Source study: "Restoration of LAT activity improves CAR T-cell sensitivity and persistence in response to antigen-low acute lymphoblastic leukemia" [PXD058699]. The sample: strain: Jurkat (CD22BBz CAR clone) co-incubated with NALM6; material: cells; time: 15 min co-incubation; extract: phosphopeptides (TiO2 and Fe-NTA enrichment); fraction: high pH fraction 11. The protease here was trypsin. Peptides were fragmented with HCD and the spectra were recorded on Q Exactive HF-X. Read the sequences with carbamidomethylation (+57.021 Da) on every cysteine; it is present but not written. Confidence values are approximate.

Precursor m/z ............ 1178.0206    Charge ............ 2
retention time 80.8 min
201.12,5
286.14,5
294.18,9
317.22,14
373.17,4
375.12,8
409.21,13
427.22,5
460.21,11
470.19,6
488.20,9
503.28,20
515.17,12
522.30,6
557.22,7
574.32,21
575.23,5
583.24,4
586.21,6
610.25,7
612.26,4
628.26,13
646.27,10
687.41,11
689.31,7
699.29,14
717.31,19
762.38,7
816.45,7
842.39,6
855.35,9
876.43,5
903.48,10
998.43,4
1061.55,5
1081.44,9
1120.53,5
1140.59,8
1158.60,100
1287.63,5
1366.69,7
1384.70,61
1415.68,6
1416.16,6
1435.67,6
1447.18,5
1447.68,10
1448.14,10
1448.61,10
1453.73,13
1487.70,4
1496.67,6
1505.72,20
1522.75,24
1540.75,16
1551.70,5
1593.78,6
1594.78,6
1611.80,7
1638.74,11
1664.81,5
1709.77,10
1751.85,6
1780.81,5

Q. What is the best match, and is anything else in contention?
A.
#1 SDDGLSAASS[+79.9663]PEPGTSELAGEGLK, 99%

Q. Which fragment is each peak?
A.
- internal LS, 201.12
- internal DGL, 286.14
- y3+, 317.22
- internal DGLS, 373.17
- b4+, 375.12
- a5+, 460.21
- b5-H2O+, 470.19
- b5+, 488.20
- y5+, 503.28
- b6-H2O+, 557.22
- y6+, 574.32
- b6+, 575.23
- b7-H2O+, 628.26
- b7+, 646.27
- y7+, 687.41
- a8+, 689.31
- b8-H2O+, 699.29
- b8+, 717.31
- y8+, 816.45
- y9+, 903.48
- y11+, 1061.55
- y12-H2O+, 1140.59
- y12+, 1158.60
- y14-H2O+, 1366.69
- y14+, 1384.70
- y15-H3PO4+, 1453.73
- y16-H3PO4+, 1540.75
- y15+, 1551.70
- y17-H3PO4+, 1611.80
- y16+, 1638.74
- y17+, 1709.77
- y18+, 1780.81

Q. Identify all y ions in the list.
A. y3, y5, y6, y7, y8, y9, y11, y12, y14, y15, y16, y17 and y18.

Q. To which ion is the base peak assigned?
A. That's y12+ at m/z 1158.60, in other words the last 12 residues (PGTSELAGEGLK), charge 1+.

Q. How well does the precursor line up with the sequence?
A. Referenced to the computed m/z of 1178.0154, the error is +4.4 ppm.